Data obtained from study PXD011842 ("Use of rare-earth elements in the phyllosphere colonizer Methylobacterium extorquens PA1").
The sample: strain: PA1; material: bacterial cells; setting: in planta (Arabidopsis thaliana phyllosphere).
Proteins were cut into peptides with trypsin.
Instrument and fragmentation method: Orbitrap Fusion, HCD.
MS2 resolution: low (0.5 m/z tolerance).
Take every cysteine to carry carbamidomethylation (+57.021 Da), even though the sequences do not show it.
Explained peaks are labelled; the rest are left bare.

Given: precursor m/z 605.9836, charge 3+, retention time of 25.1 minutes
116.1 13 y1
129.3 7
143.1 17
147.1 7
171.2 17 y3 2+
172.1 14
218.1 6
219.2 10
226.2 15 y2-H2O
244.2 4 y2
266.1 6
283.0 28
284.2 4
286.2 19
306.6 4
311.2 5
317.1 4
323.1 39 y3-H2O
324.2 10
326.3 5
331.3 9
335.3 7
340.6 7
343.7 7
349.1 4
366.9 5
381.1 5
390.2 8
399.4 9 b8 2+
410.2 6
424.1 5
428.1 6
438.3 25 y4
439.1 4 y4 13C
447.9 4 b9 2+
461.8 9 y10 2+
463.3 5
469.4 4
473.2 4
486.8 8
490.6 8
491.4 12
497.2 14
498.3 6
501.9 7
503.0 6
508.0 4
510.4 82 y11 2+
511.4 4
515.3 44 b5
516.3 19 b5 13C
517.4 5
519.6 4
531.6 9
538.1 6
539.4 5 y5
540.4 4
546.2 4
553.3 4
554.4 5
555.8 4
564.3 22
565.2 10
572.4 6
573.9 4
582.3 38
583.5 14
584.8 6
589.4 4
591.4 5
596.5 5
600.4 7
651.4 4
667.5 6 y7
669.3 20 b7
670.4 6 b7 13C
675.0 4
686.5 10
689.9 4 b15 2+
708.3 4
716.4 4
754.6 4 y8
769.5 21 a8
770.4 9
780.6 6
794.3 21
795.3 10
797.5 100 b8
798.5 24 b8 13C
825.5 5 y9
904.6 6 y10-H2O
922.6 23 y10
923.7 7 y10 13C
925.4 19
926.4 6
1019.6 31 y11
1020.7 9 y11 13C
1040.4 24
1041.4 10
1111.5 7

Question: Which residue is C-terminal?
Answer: Proline, P.

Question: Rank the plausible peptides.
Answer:
* RAEASPGQPPASGATPPKP	confident, 99%